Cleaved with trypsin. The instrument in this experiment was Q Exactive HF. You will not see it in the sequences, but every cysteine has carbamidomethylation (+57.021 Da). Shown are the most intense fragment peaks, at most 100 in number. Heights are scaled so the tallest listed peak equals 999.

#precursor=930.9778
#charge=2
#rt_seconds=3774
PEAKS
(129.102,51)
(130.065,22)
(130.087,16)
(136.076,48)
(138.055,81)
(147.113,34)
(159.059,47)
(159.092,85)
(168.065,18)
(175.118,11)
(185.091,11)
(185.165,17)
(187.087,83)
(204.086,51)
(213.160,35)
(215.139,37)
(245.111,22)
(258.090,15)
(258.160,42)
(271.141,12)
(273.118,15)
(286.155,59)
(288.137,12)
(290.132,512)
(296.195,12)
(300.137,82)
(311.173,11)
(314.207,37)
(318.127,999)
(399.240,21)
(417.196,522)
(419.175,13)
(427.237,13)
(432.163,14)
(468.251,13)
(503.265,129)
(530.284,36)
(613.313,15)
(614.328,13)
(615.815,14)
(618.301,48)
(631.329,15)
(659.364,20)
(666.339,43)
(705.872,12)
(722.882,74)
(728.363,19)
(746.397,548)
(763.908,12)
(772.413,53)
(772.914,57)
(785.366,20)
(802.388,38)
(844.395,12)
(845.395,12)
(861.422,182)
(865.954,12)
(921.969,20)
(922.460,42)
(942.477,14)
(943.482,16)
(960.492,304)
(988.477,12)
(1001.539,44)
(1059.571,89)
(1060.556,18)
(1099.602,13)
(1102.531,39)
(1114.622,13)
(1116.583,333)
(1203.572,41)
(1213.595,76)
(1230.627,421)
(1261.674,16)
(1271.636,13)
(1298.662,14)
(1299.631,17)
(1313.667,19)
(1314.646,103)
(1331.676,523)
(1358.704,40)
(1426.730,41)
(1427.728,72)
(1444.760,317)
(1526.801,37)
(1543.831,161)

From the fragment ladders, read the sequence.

With m/z 930.9778 and charge 2+, the precursor has a neutral mass of 1859.941 Da.

y series (read from the C-terminus; start 19.018, water plus a proton):
y1 147.113: +128.095 = K
y(n) 503.265: +356.152 = a gap, not read here
y(n) 659.364: +156.099 = R
y(n) 746.397: +87.033 = S
y(n) 861.422: +115.025 = D
y(n) 960.492: +99.070 = V
y(n) 1059.571: +99.079 = V
y(n) 1116.583: +57.012 = G
y(n) 1230.627: +114.044 = N
y(n) 1331.676: +101.049 = T
y(n) 1444.760: +113.084 = L/I
y(n) 1543.831: +99.071 = V
Between the last y ion and the whole peptide (MH+): 317.12 = a gap that fits M + W (order open)

b series | from N-terminus | start H+ (1.007):
b2 318.127: +317.120 = a gap that fits M + W (order open)
b3 417.196: +99.069 = V
b4 530.284: +113.088 = L/I
b5 631.329: +101.045 = T
b7 802.388: +171.059 = a gap that fits G + N (order open)
b(n) 1358.704: +556.316 = a gap, not read here

From these steps alone: <gap 317.120>VLTNGVVDSR<gap 356.152>K. L is written for L/I.

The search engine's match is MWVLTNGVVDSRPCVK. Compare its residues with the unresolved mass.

Gap 317.120 -> MW (317.120)
Gap 356.152 -> PC(cam)V (356.152)
The peptide's calculated mass is 1859.939 Da.

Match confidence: 0.99
Marked peaks: 129.102 y1-H2O | 130.087 y1-NH3 | 147.113 y1 | 159.092 Imm-W | 185.165 VL-CO internal | 213.160 VL internal | 215.139 LT internal | 258.090 PC internal | 258.160 WV-CO internal | 271.141 NGV internal | 273.118 TNG internal | 286.155 WV internal | 290.132 a2 | 296.195 VLT-H2O internal | 314.207 VLT internal | 318.127 b2 | 399.240 WVL internal | 417.196 b3 | 503.265 y4 | 530.284 b4 | 613.313 b5-H2O | 615.815 y11^2 | 631.329 b5 | 659.364 y5 | 666.339 y12^2 | 722.882 y13^2 | 746.397 y6 | 763.908 y14-NH3^2 | 772.413 y14^2 | 772.914 y14^2 M+1 | 785.366 b7-NH3 | 802.388 b7 | 844.395 y7-NH3 | 845.395 y7-NH3 M+1 | 861.422 y7 | 921.969 p-H2O^2 | 922.460 p-NH3^2 | 942.477 y8-H2O | 943.482 y8-H2O M+1 | 960.492 y8 | 1059.571 y9 | 1116.583 y10 | 1213.595 y11-NH3 | 1230.627 y11 | 1313.667 y12-H2O | 1314.646 y12-NH3 | 1331.676 y12 | 1358.704 b12 | 1426.730 y13-H2O | 1427.728 y13-NH3 | 1444.760 y13 | 1526.801 y14-NH3 | 1543.831 y14